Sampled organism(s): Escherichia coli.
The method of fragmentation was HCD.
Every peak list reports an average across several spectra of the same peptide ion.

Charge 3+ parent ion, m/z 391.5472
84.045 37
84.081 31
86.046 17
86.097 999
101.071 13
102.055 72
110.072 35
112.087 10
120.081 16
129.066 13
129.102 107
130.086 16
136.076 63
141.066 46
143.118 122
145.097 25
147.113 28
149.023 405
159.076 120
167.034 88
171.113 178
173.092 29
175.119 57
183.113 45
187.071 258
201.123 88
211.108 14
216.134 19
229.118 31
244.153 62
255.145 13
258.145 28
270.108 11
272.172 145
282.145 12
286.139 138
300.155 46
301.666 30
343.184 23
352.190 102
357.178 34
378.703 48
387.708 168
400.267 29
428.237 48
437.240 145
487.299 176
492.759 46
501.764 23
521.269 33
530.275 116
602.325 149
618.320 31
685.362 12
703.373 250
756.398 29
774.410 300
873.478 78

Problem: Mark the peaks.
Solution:
86.097: immonium L/I
774.410: y7
187.071: int. GE
703.373: y6
171.113: b2
487.299: y4
387.708: y7++
602.325: y5
272.172: y2
437.240: y8++
286.139: int. GEV
143.118: a2
159.076: int. GE-CO
530.275: y10++
352.190: y6++
201.123: int. EV-CO
873.478: y8
102.055: immonium E
244.153: y4++
175.119: y1
428.237: y8-H2O++
378.703: y7-H2O++
492.759: y9-H2O++
300.155: b3
84.045: immonium E-H2O
357.178: int. GEVA
521.269: y10-H2O++
84.081: immonium K-NH3
229.118: int. EV
301.666: y5++
756.398: y7-H2O
400.267: y3
173.092: int. AT
145.097: int. AT-CO
501.764: y9++
343.184: y6-H2O++
216.134: int. SK
211.108: int. EV-H2O
255.145: y2-NH3
282.145: b3-H2O
685.362: y6-H2O
112.087: immonium R-NH3

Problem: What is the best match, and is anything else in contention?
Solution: LGEVATDSKPR (prob. 99%)

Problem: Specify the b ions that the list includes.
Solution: b2 and b3.

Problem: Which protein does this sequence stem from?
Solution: Probable protease SohB (sohB, P0AG14), residues 92 to 102.

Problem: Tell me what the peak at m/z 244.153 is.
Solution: m/z 244.153: y4++, the last 4 residues (SKPR), charge 2+.